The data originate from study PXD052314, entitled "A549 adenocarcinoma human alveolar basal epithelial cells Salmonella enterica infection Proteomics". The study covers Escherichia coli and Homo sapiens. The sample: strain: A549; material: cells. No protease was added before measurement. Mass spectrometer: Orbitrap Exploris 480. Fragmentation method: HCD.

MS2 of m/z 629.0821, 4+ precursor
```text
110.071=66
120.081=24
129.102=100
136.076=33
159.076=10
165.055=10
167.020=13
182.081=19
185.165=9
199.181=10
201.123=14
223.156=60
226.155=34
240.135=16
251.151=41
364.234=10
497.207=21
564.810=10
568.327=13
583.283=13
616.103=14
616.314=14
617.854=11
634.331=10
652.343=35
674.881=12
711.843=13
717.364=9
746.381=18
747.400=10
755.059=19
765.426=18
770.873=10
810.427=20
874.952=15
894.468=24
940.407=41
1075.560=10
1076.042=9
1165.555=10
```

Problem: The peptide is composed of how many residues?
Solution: The peptide has 22 residues.

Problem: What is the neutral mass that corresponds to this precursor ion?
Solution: The calculation (m/z − 1.00728) × 4 returns 2512.299 Da.

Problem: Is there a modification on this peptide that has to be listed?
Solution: Nope.

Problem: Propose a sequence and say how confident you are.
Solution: HIISSNLEKIVNPKGEEKPSMY (99%)

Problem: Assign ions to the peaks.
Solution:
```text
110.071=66 [immonium H]
120.081=24 [?]
129.102=100 [?]
136.076=33 [immonium Y]
159.076=10 [?]
165.055=10 [?]
167.020=13 [?]
182.081=19 [y1]
185.165=9 [?]
199.181=10 [?]
201.123=14 [int. IS]
223.156=60 [a2]
226.155=34 [int. PK]
240.135=16 [?]
251.151=41 [b2]
364.234=10 [b3]
497.207=21 [y4]
564.810=10 [?]
568.327=13 [b10++]
583.283=13 [y10++]
616.103=14 [?]
616.314=14 [?]
617.854=11 [?]
634.331=10 [b6-H2O]
652.343=35 [b6]
674.881=12 [b12++]
711.843=13 [?]
717.364=9 [y19+++]
746.381=18 [y13++]
747.400=10 [?]
755.059=19 [y20+++]
765.426=18 [b7]
770.873=10 [?]
810.427=20 [y14++]
874.952=15 [y15++]
894.468=24 [b8]
940.407=41 [y8]
1075.560=10 [?]
1076.042=9 [?]
1165.555=10 [y10]
```